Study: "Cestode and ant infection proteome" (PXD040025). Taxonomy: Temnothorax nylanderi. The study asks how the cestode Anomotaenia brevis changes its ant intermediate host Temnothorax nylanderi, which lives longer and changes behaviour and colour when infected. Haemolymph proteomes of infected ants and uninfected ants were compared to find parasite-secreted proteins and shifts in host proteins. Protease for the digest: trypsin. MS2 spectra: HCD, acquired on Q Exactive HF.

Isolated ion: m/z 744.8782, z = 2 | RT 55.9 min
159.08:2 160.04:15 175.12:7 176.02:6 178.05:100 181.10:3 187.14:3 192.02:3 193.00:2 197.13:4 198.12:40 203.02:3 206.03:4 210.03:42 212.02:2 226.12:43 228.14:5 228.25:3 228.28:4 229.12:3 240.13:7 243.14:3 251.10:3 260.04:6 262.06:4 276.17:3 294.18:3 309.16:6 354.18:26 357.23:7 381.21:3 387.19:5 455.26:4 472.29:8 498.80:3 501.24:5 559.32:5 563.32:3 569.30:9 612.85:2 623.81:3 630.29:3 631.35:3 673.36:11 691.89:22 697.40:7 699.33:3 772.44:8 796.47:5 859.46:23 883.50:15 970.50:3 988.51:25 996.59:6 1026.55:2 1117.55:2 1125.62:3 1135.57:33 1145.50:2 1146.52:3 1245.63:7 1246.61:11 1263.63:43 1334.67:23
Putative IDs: {"[Carbamidomethyl]-PAQFESVNSPVTR": "80%", "none of these": "20%"}
Precursor neutral mass: 1487.742 Da
Fragment matches: 175.12 (y1) | 197.13 (internal-PV) | 198.12 (a2) | 226.12 (b2) | 276.17 (y2) | 354.18 (b3) | 357.23 (y3-H2O) | 455.26 (y4-NH3) | 472.29 (y4) | 501.24 (b4) | 559.32 (y5) | 623.81 (y11-NH3^2) | 630.29 (b5) | 673.36 (y6) | 772.44 (y7) | 859.46 (y8) | 970.50 (y9-H2O) | 988.51 (y9) | 1135.57 (y10) | 1245.63 (y11-H2O) | 1246.61 (y11-NH3) | 1263.63 (y11) | 1334.67 (y12)